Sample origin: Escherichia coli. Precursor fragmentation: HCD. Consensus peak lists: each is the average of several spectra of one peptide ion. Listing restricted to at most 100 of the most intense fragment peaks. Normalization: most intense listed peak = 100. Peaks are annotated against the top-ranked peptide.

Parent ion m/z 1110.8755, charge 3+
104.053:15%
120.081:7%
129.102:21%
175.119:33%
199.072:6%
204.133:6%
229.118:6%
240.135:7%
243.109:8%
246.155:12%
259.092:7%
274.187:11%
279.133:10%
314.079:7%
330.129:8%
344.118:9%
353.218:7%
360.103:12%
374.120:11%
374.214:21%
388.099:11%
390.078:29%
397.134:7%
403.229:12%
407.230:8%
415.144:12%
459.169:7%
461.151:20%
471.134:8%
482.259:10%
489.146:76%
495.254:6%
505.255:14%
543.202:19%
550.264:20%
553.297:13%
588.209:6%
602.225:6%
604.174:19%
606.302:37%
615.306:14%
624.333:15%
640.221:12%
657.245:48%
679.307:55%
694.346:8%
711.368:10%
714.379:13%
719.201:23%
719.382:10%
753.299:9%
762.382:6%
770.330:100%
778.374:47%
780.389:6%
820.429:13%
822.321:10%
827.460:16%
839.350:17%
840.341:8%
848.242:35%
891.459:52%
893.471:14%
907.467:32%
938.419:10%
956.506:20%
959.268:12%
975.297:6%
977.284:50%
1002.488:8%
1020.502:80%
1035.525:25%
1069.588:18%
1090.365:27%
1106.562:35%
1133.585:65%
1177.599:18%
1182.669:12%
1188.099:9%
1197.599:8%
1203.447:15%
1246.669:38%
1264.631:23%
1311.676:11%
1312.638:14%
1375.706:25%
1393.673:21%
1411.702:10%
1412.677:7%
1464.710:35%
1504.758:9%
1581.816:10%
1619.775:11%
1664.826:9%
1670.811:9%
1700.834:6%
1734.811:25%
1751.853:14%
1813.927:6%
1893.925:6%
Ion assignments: [(175.119, "y1"), (246.155, "y2"), (374.214, "y3"), (505.255, "y4"), (606.302, "y5"), (719.382, "y6"), (820.429, "y7"), (907.467, "y8"), (1035.525, "y9"), (1106.562, "y10"), (1177.599, "y11"), (1264.631, "y12"), (1393.673, "y13"), (1464.710, "y14"), (1664.826, "y16"), (1751.853, "y17"), (1893.925, "y19"), (1188.099, "y24^2"), (199.072, "b2"), (415.144, "b4"), (543.202, "b5"), (657.245, "b6"), (770.330, "b7"), (780.389, "y15-H2O^2"), (397.134, "b4-H2O"), (640.221, "b6-NH3"), (753.299, "b7-NH3"), (839.350, "b8-H2O"), (840.341, "b8-NH3"), (938.419, "b9-H2O"), (240.135, "int. PAA"), (353.218, "int. PAAL"), (482.259, "int. PAALE"), (553.297, "int. PAALEA"), (104.053, "imm(M)")]
Proposed peptides:
1. Q[Gln->pyro-Glu]SSEQNLSVPAALEAASSIAESAAQSTITMQAR 99%
Modifications: cyclisation to pyroglutamate on Q1; Calculated mass: 3329.6045 Da; Intensity explained: 37%; Backbone bonds with an ion: 23 of 32; Stretches of unproven order: Q1-S2, S3-E4, S8-V9, P10-E14, S18-I19